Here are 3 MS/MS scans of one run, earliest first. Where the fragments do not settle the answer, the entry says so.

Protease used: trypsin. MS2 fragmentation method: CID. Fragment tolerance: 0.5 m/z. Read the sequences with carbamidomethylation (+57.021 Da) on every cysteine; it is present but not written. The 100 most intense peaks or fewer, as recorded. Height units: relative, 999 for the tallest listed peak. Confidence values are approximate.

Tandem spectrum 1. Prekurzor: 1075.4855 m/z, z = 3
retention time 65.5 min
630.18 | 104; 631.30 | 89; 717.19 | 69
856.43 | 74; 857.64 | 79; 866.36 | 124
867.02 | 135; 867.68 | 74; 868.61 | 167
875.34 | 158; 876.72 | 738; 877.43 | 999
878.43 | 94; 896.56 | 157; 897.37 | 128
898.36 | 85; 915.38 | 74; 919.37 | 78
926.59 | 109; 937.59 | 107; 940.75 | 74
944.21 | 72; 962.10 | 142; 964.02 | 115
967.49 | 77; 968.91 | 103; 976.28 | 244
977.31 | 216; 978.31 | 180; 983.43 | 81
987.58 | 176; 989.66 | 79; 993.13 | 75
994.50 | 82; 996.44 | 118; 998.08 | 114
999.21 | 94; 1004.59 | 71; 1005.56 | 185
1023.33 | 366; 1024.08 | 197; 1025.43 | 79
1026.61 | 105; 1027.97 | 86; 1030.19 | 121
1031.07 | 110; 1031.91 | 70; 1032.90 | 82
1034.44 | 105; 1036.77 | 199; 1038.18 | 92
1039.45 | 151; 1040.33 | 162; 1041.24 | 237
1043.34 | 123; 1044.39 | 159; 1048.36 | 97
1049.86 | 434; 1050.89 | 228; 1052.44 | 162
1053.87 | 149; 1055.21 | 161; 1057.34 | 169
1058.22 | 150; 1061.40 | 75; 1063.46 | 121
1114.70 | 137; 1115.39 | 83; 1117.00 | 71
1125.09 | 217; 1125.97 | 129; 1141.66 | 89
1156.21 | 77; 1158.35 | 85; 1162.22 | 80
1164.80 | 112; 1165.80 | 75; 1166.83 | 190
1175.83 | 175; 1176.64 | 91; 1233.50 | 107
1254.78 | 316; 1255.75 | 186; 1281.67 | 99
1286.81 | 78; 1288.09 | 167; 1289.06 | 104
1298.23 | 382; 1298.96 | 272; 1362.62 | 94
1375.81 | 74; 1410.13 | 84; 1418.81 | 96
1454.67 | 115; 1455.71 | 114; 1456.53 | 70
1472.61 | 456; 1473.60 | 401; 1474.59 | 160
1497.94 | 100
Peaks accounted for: 630.18 (b6), 717.19 (b7 +S), 1057.34 (b11), 1472.61 (b15), 1049.86 (b21^2), 1164.80 (b23^2 +QT), 1410.13 (b27^2), 983.43 (b10-NH3), 1039.45 (b11-H2O), 876.72 (b18-H2O^2), 915.38 (a9), 1473.60 (b15 13C)
Match: SSVDIQSPEGGDNSVPLSSIEQTPNEESSNV with a sodium ion in place of a proton (+21.982 Da) (unlocalised)
Estimated confidence: 40%
Neutral mass: 3223.435 Da

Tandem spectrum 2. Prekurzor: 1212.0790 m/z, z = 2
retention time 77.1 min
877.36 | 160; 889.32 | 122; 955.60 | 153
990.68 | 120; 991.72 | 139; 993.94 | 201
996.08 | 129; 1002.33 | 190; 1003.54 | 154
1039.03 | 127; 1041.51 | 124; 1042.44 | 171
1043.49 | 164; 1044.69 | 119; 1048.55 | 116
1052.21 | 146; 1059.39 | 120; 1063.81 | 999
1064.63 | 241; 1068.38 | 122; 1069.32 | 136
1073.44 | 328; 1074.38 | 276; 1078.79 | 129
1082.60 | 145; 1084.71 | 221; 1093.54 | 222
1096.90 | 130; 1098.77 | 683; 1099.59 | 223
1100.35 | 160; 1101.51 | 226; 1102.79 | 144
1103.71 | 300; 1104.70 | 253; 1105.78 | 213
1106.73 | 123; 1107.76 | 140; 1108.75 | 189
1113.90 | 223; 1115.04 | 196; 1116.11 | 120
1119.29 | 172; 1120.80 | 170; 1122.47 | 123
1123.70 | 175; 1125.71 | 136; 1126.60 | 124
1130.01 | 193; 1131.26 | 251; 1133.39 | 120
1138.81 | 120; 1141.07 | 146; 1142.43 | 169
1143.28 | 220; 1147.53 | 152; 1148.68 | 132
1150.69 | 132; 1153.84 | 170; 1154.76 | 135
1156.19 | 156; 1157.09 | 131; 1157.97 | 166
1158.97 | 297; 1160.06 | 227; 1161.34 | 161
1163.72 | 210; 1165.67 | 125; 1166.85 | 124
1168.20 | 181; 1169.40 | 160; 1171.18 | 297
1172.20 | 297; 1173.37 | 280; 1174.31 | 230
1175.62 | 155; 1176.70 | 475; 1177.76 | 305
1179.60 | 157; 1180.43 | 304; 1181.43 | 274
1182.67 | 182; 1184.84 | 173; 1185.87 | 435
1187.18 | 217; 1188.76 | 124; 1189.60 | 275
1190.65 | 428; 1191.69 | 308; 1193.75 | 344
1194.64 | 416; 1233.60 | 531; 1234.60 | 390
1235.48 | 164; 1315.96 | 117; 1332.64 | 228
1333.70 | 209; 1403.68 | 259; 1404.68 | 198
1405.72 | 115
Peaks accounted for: 877.36 (y7), 1233.60 (y10 +NEI), 1332.64 (y11 +V), 1403.68 (y12 +A), 1189.60 (b10), 889.32 (b7-NH3), 1002.33 (b8-NH3), 1073.44 (b9-NH3), 1074.38 (b9-NH3 13C), 1234.60 (y10 13C), 1333.70 (y11 13C), 1404.68 (y12 13C)
Match: QQDFEEELAVNEIM[+15.9949]LNNLEK with an M+1 precursor
Estimated confidence: 60%
Neutral mass: 2422.143 Da (M+1 peak)

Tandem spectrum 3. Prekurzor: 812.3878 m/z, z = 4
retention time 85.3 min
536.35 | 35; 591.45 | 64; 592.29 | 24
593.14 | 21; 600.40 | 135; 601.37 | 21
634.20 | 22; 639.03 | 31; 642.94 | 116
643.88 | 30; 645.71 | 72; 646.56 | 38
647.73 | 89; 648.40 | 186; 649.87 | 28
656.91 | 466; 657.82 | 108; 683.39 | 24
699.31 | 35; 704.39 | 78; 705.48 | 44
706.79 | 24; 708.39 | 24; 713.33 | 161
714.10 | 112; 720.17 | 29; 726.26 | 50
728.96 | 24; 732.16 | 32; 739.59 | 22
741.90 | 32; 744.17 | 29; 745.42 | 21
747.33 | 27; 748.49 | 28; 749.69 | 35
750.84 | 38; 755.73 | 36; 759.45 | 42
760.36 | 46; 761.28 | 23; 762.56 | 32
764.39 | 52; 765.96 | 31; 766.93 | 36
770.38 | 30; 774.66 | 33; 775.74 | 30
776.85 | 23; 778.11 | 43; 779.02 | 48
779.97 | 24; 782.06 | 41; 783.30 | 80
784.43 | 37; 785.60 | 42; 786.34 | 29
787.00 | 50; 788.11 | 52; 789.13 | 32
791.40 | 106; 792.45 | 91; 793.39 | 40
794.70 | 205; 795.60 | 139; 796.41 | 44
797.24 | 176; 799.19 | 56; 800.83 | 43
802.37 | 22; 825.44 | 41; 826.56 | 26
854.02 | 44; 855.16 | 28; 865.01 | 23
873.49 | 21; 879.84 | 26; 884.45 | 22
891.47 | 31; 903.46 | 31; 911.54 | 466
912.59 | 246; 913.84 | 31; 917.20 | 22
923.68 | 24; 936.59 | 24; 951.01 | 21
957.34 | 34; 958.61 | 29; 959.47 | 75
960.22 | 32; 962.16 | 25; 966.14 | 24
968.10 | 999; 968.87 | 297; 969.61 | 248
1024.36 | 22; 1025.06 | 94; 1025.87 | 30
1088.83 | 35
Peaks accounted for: 911.54 (y16^2), 968.10 (y17^2 +L), 600.40 (b10^2), 656.91 (b11^2 +I), 713.33 (b12^2 +L)
Match: SRYGESYLDQILN[+0.9840]GMDEELGSLEELEKK
Estimated confidence: 75%
Neutral mass: 3245.522 Da